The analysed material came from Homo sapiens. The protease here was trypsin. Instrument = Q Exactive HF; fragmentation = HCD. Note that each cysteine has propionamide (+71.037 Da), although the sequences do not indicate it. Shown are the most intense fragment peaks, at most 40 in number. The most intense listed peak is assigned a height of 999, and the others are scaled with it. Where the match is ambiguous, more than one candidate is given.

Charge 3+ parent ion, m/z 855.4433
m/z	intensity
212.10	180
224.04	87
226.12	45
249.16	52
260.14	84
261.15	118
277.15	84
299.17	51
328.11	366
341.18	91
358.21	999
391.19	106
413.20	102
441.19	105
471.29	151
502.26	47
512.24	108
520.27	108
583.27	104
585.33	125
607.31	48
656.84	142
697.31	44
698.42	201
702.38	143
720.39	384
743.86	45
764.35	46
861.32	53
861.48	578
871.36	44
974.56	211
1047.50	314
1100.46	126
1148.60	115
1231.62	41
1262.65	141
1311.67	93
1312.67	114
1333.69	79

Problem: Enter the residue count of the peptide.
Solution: Length: 22 residues.

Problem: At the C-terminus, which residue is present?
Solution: Lysine, K.

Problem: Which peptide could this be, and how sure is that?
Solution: YDKLTVPDDIAANCIYLNIPNK
How sure: 99%

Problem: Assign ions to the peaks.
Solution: 212.10 int PN, 249.16 int IY-CO, 261.15 y2, 277.15 int IY, 328.11 int PDD, 341.18 y3-NH3, 358.21 y3, 391.19 int YLN, 413.20 int TVPD, 441.19 int PDDI, 471.29 y4, 502.26 b4-H2O, 512.24 int PDDIA, 520.27 b4, 583.27 int PDDIAA, 585.33 y5, 607.31 b11-H2O^2, 698.42 y6, 702.38 b6-H2O, 720.39 b6, 861.48 y7, 974.56 y8, 1047.50 b9, 1148.60 y9, 1231.62 b11, 1262.65 y10, 1333.69 y11

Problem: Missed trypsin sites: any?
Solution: Cleavage did not occur after K3; the total is 1.

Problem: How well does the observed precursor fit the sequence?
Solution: Since the calculated m/z is 855.4404, the error works out to +3.4 ppm.